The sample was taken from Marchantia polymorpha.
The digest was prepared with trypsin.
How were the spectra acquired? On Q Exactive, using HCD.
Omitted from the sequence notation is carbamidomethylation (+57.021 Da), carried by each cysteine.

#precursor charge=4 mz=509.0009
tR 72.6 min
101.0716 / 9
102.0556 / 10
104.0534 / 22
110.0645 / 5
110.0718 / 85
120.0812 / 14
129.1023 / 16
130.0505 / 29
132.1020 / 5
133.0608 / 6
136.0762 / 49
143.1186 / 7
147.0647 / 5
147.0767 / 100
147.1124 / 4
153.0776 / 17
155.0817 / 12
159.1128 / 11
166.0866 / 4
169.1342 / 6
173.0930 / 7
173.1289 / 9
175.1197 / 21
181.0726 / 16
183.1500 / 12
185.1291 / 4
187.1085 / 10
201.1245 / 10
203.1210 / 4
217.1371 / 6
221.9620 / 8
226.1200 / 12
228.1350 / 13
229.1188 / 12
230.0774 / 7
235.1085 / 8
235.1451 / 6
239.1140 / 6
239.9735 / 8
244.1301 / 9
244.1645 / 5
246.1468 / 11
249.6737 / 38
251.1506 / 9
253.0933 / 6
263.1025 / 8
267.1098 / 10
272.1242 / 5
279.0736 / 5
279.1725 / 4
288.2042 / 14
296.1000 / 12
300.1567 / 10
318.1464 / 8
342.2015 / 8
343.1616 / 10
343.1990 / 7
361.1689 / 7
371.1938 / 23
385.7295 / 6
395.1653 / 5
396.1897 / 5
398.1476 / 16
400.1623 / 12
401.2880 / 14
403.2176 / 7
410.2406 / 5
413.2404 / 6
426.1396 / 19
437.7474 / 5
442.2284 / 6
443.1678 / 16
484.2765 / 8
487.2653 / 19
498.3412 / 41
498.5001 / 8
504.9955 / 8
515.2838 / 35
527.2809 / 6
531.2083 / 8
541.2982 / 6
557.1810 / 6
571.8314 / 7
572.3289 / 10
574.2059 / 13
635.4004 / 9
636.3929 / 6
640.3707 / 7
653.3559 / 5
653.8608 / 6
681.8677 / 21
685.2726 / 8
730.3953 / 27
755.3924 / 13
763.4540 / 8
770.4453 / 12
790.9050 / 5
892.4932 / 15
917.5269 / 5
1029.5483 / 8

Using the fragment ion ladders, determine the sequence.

The precursor appears at m/z 509.0009 with charge 4+; its neutral mass is 2031.974 Da.

y ions: C-terminus first, starting mass water plus a proton (19.018):
y1 175.1197: +156.1019 = R
y2 288.2042: +113.0845 = L/I
y3 401.2880: +113.0838 = L/I
y4 498.3412: +97.0532 = P
y5 635.4004: +137.0592 = H
y6 763.4540: +128.0536 = Q
y7 892.4932: +129.0392 = E
From: last y ion; to: whole peptide (MH+); difference: 1140.49 = a stretch of undetermined residues

b-ion ladder, read starting at the N-terminus, from a single proton (1.007):
b1 181.0726: +180.0653 = H with the terminal +43.01
b2 296.1000: +115.0274 = D
b3 443.1678: +147.0678 = F
b4 574.2059: +131.0381 = M

From b 574.2059, y 892.4932 and the neutral mass: 567.29 = a stretch of undetermined residues

These steps get as far as [+43.0058]-HDFM[gap 567.29]EQHPLLR, leaving the gaps open. L stands for leucine or isoleucine, which have the same mass.

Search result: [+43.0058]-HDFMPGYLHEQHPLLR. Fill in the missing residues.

- PGYLH: calculated 567.281, observed 567.29
The peptide's calculated mass is 2031.974 Da.

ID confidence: fairly confident, 90%
Annotated peaks: Imm-H at 110.0718, Imm-Y at 136.0762, y4 at 498.3412, y4(2+) at 249.6737, y8(2+) at 515.2838, y12(2+) at 730.3953, Imm-M at 104.0534, y1 at 175.1197, y11(2+) at 681.8677, y12(3+) at 487.2653, a1 at 153.0776, b3 at 443.1678, b1 at 181.0726, y7 at 892.4932, y3 at 401.2880, Imm-F at 120.0812, y2 at 288.2042, b4 at 574.2059, internal PG at 155.0817, b2 at 296.1000, Imm-E at 102.0556, internal HE at 267.1098, y5 at 635.4004, Imm-Q at 101.0716, internal LH at 251.1506, y6 at 763.4540, internal DF at 263.1025, internal PGY at 318.1464, internal DF-CO at 235.1085, y9(2+) at 571.8314, internal HE-CO at 239.1140, y10(2+) 13C at 653.8608, internal HEQ at 395.1653, y10(2+) at 653.3559, y7-H2O(2+) at 437.7474